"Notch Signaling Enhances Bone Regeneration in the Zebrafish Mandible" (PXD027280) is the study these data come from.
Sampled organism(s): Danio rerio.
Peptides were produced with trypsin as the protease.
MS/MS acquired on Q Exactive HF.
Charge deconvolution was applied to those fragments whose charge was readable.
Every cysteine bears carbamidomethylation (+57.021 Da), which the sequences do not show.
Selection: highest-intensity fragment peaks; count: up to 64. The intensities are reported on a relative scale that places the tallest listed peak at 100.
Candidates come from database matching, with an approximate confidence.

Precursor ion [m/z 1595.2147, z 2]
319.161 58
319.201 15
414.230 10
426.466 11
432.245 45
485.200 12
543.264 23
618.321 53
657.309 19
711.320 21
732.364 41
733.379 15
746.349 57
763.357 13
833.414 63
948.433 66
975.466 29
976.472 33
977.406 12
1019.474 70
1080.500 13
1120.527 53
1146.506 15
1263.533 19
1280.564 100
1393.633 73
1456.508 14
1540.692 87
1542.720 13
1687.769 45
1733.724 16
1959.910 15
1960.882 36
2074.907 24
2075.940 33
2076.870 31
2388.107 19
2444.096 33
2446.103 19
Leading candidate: GTLSMANAGPNTN(deam)GSQFFICTADTNWLDGK
Est. probability: 0.80
Also possible: GTLSMANAGPNTNGSQ(deam)FFICTADTNWLDGK (0.15)
Organism: Danio rerio; Neutral mass: 3188.415 Da
Labelled peaks (first sequence): y3 = 319.161, y4 = 432.245, y5 = 618.321, y6 = 732.364, y7 = 833.414, y8 = 948.433, y9 = 1019.474, y10 = 1120.527, y11 = 1280.564, y12 = 1393.633, y13 = 1540.692, y14 = 1687.769, y17 = 1959.910, y18 = 2074.907, y22 = 2444.096, b8 = 746.349, y4-H2O = 414.230, y11-NH3 = 1263.533, b6-H2O = 543.264, b7-H2O = 657.309, int. PNTN(deam)G = 485.200